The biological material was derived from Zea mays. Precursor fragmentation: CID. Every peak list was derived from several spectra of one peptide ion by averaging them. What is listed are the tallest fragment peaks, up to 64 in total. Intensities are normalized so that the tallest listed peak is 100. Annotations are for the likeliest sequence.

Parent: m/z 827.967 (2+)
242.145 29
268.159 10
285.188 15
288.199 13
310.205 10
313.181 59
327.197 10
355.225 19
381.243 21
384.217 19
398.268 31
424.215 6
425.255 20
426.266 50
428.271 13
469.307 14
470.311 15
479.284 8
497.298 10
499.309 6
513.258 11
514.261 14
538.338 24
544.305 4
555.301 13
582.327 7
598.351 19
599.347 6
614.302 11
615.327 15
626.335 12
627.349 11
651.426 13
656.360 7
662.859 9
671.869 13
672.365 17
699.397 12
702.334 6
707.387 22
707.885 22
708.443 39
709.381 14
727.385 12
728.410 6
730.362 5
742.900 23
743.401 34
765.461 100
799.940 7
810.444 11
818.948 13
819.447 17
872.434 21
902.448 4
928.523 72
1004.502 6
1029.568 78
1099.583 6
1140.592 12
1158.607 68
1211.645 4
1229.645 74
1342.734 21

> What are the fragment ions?
288.199 = y2 +LR; 425.255 = y3 +H; 538.338 = y4 +L; 651.426 = y5 +L; 708.443 = y6 +G; 765.461 = y7 +G; 928.523 = y8 +Y; 1029.568 = y9 +T; 1158.607 = y10 +E; 1229.645 = y11 +A; 615.327 = y11^2; 1342.734 = y12 +L; 671.869 = y12^2; 707.387 = y13^2 +A; 742.900 = y14^2 +A; 242.145 = b3 +GLA; 313.181 = b4 +A; 426.266 = b5 +L; 497.298 = b6 +A; 626.335 = b7 +E; 727.385 = b8 +T; 1004.502 = b11 +YGG; 1140.592 = y10-H2O; 1211.645 = y11-H2O; 662.859 = y12-H2O^2; 479.284 = b6-H2O; 709.381 = b8-H2O; 872.434 = b9-H2O; 285.188 = a4; 398.268 = a5; 469.307 = a6; 598.351 = a7; 699.397 = a8; 818.948 = prec-H2O^2; 819.447 = prec-NH3^2; 327.197 = int(AALA); 599.347 = a7 13C; 672.365 = y12^2 13C; 707.885 = y13^2 13C; 743.401 = y14^2 13C

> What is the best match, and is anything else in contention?
GLAALAETYGGLLHLR (confident, 99%)

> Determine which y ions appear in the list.
y2, y3, y4, y5, y6, y7, y8, y9, y10, y11, y12, y13 and y14.